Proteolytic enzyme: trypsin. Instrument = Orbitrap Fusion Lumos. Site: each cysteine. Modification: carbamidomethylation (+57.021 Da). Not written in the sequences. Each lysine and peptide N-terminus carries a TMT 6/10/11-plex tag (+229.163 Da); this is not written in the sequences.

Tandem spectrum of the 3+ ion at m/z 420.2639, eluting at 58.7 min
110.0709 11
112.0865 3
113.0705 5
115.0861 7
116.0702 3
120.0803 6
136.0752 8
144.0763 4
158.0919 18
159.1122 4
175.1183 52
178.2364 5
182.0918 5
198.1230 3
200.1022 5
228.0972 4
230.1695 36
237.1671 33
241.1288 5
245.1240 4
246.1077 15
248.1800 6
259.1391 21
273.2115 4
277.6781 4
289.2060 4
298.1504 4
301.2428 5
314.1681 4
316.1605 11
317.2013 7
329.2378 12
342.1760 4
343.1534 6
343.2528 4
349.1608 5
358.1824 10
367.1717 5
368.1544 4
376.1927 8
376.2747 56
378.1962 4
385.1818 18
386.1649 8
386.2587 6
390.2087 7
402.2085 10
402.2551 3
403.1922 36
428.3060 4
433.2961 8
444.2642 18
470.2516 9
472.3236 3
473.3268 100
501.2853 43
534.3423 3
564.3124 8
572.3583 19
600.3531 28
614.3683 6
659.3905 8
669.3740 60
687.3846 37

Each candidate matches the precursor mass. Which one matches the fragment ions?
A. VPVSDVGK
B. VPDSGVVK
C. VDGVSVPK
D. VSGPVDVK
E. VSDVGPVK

Which one? C, VDGVSVPK. In terms of matched b and y ions, the counts are 3 for A, 2 for B, 8 for C, 2 for D and 3 for E.

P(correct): 99%
Fragment annotation: cleaved tag = 230.17 | y2(2+) = 237.17 | a1 = 301.24 | b1 = 329.24 | y1 = 376.27 | b2 = 444.26 | y2 = 473.33 | b3 = 501.29 | a4 = 572.36 | b4 = 600.35 | a5 = 659.39 | b5-18 = 669.37 | b5 = 687.38